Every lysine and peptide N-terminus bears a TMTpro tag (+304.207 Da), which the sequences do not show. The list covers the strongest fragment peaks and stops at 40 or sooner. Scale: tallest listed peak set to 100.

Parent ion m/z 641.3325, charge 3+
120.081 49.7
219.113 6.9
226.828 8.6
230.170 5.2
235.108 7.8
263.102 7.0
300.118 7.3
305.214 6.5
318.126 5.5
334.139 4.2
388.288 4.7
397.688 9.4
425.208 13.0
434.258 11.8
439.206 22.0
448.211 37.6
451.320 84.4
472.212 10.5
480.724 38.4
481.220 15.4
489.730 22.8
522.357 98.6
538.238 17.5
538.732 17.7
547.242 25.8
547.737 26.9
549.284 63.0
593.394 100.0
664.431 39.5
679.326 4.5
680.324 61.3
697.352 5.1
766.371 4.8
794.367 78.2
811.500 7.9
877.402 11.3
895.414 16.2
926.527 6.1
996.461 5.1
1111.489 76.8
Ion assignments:
y1	451.320
y2	522.357
y3	593.394
y4	664.431
y5	811.500
y6	926.527
b1	434.258
b2	549.284
b3	680.324
b4	794.367
b5	895.414
b6	996.461
b7	1111.489
b5-18	877.402
a4	766.371
int(FA)	219.113
int(DF-28)	235.108
int(DF)	263.102
int(DFA)	334.139
F immonium	120.081
whole tag	305.214
Best candidate: EDMNTTDFAAAK 99%
PTMs: only the fixed ones
Molecular formula: C70[13C]14H134N16[15N]4O28S
Monoisotopic mass: 1920.9748 Da
Matched intensity: 71%
Bond coverage: 11 of 11
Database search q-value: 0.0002
Protein match: Uncharacterized protein (Bd2030, Q6MLI0)
Observed mass: 1920.976 Da
Residues whose order the peaks leave open: none

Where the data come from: Sampled organism(s): Bdellovibrio bacteriovorus HD100. Conditions of this sample: strain: HD100 and K-12 MG1655; material: cell pellet; genotype: wild type; medium: Ca/HEPES buffer. Peptides were produced with trypsin as the protease. The mass spectrometer was Orbitrap Fusion Lumos.